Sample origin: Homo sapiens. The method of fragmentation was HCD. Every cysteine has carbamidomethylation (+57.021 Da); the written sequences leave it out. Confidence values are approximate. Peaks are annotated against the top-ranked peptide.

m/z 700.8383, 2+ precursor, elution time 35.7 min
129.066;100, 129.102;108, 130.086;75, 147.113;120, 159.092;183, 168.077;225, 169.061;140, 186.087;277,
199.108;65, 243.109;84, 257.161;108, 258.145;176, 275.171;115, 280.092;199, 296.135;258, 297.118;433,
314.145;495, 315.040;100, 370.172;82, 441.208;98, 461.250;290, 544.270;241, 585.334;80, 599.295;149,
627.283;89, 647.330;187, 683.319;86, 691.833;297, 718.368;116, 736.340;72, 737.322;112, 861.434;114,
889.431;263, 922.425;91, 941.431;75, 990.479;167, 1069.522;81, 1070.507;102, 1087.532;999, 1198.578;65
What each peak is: 147.113 y1, 275.171 y2, 461.250 y3, 647.330 y4, 718.368 y5, 889.431 y7, 990.479 y8, 1087.532 y9, 544.270 y9²⁺, 186.087 b2, 314.145 b3, 129.102 y1-H2O, 130.086 y1-NH3, 257.161 y2-H2O, 258.145 y2-NH3, 1069.522 y9-H2O, 1070.507 y9-NH3, 599.295 y10-H2O²⁺, 168.077 b2-H2O, 169.061 b2-NH3, 296.135 b3-H2O, 297.118 b3-NH3, 736.340 b8-H2O, 737.322 b8-NH3, 922.425 b9-H2O, 691.833 p-H2O²⁺, 199.108 PT internal, 243.109 GNA internal, 370.172 PTGN internal, 441.208 PTGNA internal, 159.092 W immonium
Ranking:
* QGQPTGNAWWQK - 0.99
Modifications: none | Formula: C63H89N19O18 | Explained intensity: 87% | From protein: Protein ATP1B4 (ATP1B4, Q9UN42) | Residues: 74-85 | Residues whose order the peaks leave open: Q1-G2, G6-N7